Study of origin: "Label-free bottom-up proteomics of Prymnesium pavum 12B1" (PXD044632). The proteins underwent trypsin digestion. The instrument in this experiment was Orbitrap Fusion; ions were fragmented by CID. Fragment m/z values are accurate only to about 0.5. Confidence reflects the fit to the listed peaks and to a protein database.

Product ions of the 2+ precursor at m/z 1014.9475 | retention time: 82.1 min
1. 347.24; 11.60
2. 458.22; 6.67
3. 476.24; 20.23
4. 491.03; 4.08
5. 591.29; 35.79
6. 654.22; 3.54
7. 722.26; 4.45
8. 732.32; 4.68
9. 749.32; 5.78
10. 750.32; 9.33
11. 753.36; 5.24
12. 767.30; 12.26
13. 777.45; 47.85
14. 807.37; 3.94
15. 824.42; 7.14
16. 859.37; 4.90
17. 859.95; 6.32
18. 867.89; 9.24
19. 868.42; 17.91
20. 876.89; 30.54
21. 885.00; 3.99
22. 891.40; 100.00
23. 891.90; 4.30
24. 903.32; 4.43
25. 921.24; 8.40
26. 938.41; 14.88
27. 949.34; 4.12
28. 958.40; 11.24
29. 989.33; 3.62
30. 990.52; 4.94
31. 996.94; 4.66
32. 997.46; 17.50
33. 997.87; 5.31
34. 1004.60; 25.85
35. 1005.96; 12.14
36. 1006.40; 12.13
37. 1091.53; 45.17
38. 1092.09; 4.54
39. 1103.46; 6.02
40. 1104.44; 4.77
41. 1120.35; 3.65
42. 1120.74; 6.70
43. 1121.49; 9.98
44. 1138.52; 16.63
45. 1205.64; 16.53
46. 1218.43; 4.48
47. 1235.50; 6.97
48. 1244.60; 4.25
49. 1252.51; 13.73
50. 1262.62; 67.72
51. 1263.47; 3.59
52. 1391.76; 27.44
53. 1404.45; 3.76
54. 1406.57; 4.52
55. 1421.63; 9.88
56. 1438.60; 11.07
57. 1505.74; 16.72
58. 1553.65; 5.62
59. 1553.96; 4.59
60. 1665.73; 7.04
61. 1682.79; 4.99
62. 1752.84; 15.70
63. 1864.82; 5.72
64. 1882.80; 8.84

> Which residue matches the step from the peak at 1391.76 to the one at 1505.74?
The residue matching the gap of 113.98 is asparagine (N), residue mass 114.04.

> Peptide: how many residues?
17 residues long.

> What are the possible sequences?
IYSC(+57.02)NEGNSLNWDESIK (very high, 99%)

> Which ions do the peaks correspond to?
347.24 -> y3, 458.22 -> y4-H2O, 476.24 -> y4, 591.29 -> y5, 749.32 -> b6-H2O, 750.32 -> b6-NH3, 753.36 -> y13^2, 767.30 -> b6, 777.45 -> y6, 807.37 -> b7-NH3, 824.42 -> b7, 867.89 -> y15-H2O^2, 876.89 -> y15^2, 891.40 -> y7, 938.41 -> b8, 958.40 -> y16^2, 997.46 -> a9, 1004.60 -> y8, 1005.96 -> prec-H2O^2, 1091.53 -> y9, 1120.35 -> b10-H2O, 1121.49 -> b10-NH3, 1138.52 -> b10, 1205.64 -> y10, 1235.50 -> b11-NH3, 1244.60 -> y11-H2O, 1252.51 -> b11, 1262.62 -> y11, 1263.47 -> y11 iso1, 1391.76 -> y12, 1421.63 -> b12-NH3, 1438.60 -> b12, 1505.74 -> y13, 1553.65 -> b13, 1682.79 -> b14, 1752.84 -> y15, 1864.82 -> b16-H2O, 1882.80 -> b16

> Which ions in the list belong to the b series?
b6, b7, b8, b10, b11, b12, b13, b14 and b16.

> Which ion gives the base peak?
At m/z 891.40: y7, corresponding to the last 7 residues (NWDESIK), charge 1+.

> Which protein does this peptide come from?
Fructose-1,6-bisphosphatase, cytosolic (AB1Y20_002302, A0AB34JBB3), residues 214 to 230.